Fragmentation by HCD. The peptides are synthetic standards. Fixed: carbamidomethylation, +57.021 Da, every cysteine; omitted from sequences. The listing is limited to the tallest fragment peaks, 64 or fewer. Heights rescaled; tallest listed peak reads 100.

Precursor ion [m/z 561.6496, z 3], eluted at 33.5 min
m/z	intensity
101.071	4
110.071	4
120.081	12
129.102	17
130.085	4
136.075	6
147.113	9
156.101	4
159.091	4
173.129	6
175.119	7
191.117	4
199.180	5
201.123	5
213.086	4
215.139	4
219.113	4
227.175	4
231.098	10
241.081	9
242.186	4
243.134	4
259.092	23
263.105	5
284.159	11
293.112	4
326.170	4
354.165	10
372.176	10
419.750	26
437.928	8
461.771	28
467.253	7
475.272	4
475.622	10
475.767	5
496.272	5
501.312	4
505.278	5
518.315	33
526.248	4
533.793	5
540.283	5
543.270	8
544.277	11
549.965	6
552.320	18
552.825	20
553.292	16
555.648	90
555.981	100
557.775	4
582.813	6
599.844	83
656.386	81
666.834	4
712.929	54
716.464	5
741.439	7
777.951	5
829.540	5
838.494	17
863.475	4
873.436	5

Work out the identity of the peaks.
101.071 [imm(Q)], 110.071 [imm(H)], 136.075 [imm(Y)], 175.119 [y1], 199.180 [internal-IL-CO], 215.139 [internal-EI-CO], 227.175 [internal-IL], 231.098 [a2], 241.081 [b2-H2O], 243.134 [internal-EI], 259.092 [b2], 354.165 [b3-H2O], 372.176 [b3], 437.928 [y10(3+)], 461.771 [y7(2+)], 467.253 [b4-H2O], 475.622 [y11(3+)], 501.312 [y4], 518.315 [y8(2+)], 555.648 [prec-H2O(3+)], 555.981 [prec-H2O(3+) isotope], 582.813 [b9-H2O(2+)], 599.844 [y9(2+)], 656.386 [y10(2+)], 712.929 [y11(2+)]

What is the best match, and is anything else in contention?
EEILYLRHQVNLR (0.99)